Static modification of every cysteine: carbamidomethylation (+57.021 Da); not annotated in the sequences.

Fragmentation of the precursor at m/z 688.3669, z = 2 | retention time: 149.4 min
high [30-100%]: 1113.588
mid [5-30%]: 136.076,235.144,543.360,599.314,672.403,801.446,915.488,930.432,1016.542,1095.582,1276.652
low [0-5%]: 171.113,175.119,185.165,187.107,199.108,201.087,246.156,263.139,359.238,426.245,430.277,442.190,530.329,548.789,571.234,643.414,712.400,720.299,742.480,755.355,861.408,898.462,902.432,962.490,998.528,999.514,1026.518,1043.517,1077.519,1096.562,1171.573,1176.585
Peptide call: VYPTNEELAIAR
Assignment confidence: 0.99
PTMs: none
Error: +3.6 ppm
Intensity explained: 80%
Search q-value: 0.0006
From protein: Acetate kinase (ackA, A0A0V8RXX7)
Position in protein: 382-393
Ion assignments: 136.08 = imm. Y, 171.11 = int. PT-CO, 175.12 = y1+, 199.11 = int. PT, 235.14 = a2+, 246.16 = y2+, 263.14 = b2+, 359.24 = y3+, 430.28 = y4+, 442.19 = int. PTNE, 543.36 = y5+, 548.79 = y10-NH3++, 571.23 = int. PTNEE, 672.40 = y6+, 801.45 = y7+, 898.46 = y8-NH3+, 915.49 = y8+, 998.53 = y9-H2O+, 999.51 = y9-NH3+, 1016.54 = y9+, 1095.58 = y10-H2O+, 1096.56 = y10-NH3+, 1113.59 = y10+, 1276.65 = y11+

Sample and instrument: Material from Schaalia odontolytica was analysed. Conditions of this sample: material: cell wall; medium: brain heart infusion (BHI) broth; time: 24 h growth; extract: mutanolysin-released cell wall proteins. The sample was digested using trypsin. Instrument of acquisition: Orbitrap Fusion.